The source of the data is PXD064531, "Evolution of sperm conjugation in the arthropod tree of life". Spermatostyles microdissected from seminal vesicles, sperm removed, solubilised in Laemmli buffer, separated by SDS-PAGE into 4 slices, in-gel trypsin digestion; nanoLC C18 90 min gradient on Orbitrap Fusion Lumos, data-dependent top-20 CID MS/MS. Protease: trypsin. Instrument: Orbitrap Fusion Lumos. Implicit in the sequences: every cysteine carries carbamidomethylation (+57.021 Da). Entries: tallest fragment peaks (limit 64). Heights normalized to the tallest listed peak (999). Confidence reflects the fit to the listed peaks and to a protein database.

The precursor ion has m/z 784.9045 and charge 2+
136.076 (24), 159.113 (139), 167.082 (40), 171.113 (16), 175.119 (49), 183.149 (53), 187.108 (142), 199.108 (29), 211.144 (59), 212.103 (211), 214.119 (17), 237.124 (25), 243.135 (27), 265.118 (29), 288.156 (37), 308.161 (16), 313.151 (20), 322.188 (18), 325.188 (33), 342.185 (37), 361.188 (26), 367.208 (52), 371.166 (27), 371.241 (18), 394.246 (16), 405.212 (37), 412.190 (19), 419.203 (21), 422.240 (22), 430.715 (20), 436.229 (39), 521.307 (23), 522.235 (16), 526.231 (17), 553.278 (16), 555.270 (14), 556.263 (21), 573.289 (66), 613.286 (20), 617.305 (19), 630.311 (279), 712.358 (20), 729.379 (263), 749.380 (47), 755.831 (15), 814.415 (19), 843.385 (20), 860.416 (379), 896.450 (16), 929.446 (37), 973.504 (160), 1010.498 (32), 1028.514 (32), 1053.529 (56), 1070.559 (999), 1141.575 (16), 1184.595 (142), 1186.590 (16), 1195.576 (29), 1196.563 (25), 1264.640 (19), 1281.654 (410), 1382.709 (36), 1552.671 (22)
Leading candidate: SVTPNPLMVGHNFR, confident, 99%
Calculated monoisotopic mass: 1567.7929 Da
Precursor mass error: +1.0 ppm
Intensity explained: 82%
Backbone bonds with an ion: 12 of 13
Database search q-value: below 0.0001
Marked peaks: 175.119 is y_1 | 322.188 is y_2 | 436.229 is y_3 | 573.289 is y_4 | 630.311 is y_5 | 729.379 is y_6 | 860.416 is y_7 | 430.715 is y_7++ | 973.504 is y_8 | 1070.559 is y_9 | 1184.595 is y_10 | 1281.654 is y_11 | 1382.709 is y_12 | 187.108 is b_2 | 288.156 is b_3 | 419.203 is y_3-NH3 | 556.263 is y_4-NH3 | 613.286 is y_5-NH3 | 712.358 is y_6-NH3 | 1053.529 is y_9-NH3 | 159.113 is a_2 | 171.113 is internal TP-CO | 183.149 is internal PL-CO | 199.108 is internal TP | 211.144 is internal PL | 212.103 is internal PN | 313.151 is internal TPN | 325.188 is internal NPL | 342.185 is internal PLM | 422.240 is internal PNPL | 553.278 is internal PNPLM